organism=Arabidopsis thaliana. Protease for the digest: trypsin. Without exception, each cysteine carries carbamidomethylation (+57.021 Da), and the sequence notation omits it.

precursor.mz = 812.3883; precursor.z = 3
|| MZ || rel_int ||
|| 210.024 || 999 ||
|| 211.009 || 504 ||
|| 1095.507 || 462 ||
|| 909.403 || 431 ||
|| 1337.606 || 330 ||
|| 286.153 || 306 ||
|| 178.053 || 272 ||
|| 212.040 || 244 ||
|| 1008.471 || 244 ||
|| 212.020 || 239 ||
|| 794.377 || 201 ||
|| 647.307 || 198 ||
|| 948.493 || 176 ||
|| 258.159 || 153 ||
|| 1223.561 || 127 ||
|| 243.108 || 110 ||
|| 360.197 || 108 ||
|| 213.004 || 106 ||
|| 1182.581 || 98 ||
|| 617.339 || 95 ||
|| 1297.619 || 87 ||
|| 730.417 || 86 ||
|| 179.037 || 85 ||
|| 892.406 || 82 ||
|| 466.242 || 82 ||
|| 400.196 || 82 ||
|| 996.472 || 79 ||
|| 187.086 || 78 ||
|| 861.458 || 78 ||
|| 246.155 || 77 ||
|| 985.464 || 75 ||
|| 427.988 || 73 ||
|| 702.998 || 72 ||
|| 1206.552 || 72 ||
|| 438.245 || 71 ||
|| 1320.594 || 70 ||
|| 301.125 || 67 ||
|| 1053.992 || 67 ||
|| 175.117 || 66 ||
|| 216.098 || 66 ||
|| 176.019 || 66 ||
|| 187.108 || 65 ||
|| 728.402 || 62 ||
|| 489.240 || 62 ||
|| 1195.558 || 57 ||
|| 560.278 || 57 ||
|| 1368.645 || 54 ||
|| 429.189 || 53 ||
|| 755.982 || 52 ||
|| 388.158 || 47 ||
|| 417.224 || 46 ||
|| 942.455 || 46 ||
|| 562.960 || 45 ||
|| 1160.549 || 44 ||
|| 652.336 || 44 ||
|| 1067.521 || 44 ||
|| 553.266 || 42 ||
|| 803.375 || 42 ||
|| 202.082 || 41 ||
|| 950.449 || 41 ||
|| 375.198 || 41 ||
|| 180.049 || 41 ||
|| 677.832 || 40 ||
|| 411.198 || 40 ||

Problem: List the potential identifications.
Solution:
* GASLHSVSAADAADSFSMLNKEAR - 90%

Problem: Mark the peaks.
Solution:
m/z 175.117: y1
m/z 216.098: b3
m/z 246.155: y2
m/z 375.198: y3
m/z 411.198: HSVS internal
m/z 438.245: a5
m/z 466.242: b5
m/z 553.266: b6
m/z 617.339: y5
m/z 652.336: b7
m/z 730.417: y6
m/z 861.458: y7
m/z 892.406: y17²⁺
m/z 948.493: y8
m/z 985.464: y19²⁺
m/z 996.472: b11
m/z 1053.992: y20²⁺
m/z 1067.521: b12
m/z 1095.507: b22²⁺
m/z 1182.581: y10
m/z 1297.619: y11
m/z 1368.645: y12

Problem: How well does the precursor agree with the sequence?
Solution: Calculation gives m/z 812.3922, hence an error of -4.8 ppm.